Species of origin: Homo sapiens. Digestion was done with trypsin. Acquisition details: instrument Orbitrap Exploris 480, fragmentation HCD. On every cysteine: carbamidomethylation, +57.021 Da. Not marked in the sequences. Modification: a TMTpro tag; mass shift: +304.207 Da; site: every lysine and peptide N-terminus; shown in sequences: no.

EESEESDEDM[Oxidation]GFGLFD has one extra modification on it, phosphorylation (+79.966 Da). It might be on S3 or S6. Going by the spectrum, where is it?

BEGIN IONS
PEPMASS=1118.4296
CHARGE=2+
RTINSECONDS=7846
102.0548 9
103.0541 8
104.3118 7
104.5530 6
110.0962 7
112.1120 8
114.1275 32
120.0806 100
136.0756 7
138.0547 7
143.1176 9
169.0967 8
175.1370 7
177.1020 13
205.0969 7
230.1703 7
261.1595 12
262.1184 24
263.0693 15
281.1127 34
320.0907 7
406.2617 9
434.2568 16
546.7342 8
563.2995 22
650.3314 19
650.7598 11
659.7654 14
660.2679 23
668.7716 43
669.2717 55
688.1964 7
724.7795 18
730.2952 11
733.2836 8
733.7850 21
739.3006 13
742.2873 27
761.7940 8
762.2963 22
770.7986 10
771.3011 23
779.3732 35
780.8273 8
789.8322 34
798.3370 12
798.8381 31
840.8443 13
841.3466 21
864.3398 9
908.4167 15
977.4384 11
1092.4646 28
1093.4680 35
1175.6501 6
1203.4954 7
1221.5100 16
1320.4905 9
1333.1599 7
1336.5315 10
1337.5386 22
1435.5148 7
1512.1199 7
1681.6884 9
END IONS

So it is S6: EESEES[Phospho]DEDM[Oxidation]GFGLFD. What is seen for b3 at 650.3314, b4 at 779.3732 and b5 at 908.4167 fits S6 and does not fit S3.

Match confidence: 0.99
Fragment annotation:
ion	m/z
y2	281.11
b1	434.26
b2	563.30
b3	650.33
b4	779.37
b5	908.42
b6-H3PO4	977.44
b7-H3PO4	1092.46
b8-H3PO4	1221.51
b9-H3PO4	1336.53
a1	406.26
GFG internal	262.12
DM[Oxidation]G internal	320.09
imm(E)	102.05
imm(F)	120.08
b7-H3PO4 isotope	1093.47